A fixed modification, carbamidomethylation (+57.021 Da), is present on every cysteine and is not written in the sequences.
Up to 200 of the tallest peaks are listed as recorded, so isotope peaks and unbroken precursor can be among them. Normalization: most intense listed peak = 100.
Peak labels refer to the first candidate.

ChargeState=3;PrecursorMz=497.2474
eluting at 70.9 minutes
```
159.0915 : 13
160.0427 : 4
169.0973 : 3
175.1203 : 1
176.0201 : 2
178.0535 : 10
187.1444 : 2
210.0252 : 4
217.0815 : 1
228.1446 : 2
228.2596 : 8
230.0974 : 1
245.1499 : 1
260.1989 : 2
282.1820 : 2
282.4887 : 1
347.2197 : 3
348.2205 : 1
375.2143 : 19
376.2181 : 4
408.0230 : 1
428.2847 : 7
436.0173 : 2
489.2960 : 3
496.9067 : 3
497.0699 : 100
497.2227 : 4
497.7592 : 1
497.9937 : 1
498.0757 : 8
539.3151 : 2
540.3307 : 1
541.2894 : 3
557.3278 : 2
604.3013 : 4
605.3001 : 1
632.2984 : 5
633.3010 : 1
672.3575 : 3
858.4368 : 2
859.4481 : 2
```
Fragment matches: 260.1989 (y2 +LK) | 428.2847 (y4 +PA) | 557.3278 (y5 +E) | 672.3575 (y6 +D) | 858.4368 (y7 +W) | 228.1446 (b2 +RA) | 375.2143 (b3 +F) | 632.2984 (b5 +PC) | 539.3151 (y5-H2O) | 347.2197 (a3) | 604.3013 (a5) | 169.0973 (int(PA)) | 282.1820 (int(PAL)) | 159.0915 (imm(W)) | 348.2205 (a3 13C) | 376.2181 (b3 13C) | 605.3001 (a5 13C) | 633.3010 (b5 13C)
Ranking:
* RAFPCWDEPALK (99%)
Calculated mass: 1488.7184 Da; Precursor mass error: +1.3 ppm; Share of listed intensity explained: 32%; Bonds covered: 7 of 11; Neutral mass: 1488.720 Da

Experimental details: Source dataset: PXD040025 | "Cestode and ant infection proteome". Species: Temnothorax nylanderi. The enzyme used for digestion was trypsin. Instrument: Q Exactive HF; fragmentation: HCD.